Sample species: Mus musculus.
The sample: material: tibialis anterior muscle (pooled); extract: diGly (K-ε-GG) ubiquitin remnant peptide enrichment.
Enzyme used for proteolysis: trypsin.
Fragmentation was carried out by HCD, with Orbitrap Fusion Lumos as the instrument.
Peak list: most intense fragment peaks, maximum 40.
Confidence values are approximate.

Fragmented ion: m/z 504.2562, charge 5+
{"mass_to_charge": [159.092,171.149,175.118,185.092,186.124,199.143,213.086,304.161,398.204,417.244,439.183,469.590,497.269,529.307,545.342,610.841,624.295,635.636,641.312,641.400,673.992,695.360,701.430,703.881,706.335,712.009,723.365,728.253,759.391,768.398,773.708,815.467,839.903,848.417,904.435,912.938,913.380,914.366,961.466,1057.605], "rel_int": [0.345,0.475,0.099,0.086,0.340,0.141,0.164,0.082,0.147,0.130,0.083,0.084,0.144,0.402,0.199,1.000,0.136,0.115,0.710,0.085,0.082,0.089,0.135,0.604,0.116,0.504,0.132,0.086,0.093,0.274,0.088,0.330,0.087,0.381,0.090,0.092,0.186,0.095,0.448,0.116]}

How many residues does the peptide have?
Residue count: 20.

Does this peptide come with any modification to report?
Yes, this peptide carries carbamidomethylation on C9 and a diglycine remnant of ubiquitin on K13.

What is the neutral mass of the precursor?
A neutral mass of 2516.245 Da follows from (m/z − 1.00728) × 5.

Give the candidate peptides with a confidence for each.
VVGKPDPEC(+57.02)EWYK(+114.04)NGVKIER (99%)

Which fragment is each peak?
175.118 y(1)+; 304.161 y(2)+; 417.244 y(3)+; 545.342 y(4)+; 701.430 y(6)+; 815.467 y(7)+; 1057.605 y(8)+; 529.307 y(8)++; 610.841 y(9)++; 703.881 y(10)++; 469.590 y(10)+++; 768.398 y(11)++; 848.417 y(12)++; 912.938 y(13)++; 961.466 y(14)++; 641.312 y(14)+++; 712.009 y(16)+++; 773.708 y(18)+++; 199.143 b(2)+; 695.360 y(10)-NH3++; 759.391 y(11)-H2O++; 839.903 y(12)-NH3++; 904.435 y(13)-NH3++; 171.149 a(2)+; 185.092 internal-PD-CO; 186.124 internal-GK; 213.086 internal-PD; 398.204 internal-GKPD; 439.183 internal-PDPE; 706.335 internal-WYK(+114.04)N; 728.253 internal-PDPEC(+57.02)E; 159.092 imm(W)

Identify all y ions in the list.
y1, y2, y3, y4, y6, y7, y8, y9, y10, y11, y12, y13, y14, y16 and y18.

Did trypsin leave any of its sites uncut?
Number missed: 1, directly after K17.

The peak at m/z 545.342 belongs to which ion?
The signal at m/z 545.342 is annotated y(4)+: the last 4 residues (KIER), charge 1+.

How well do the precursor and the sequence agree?
Calculated m/z: 504.2569; error: -1.4 ppm.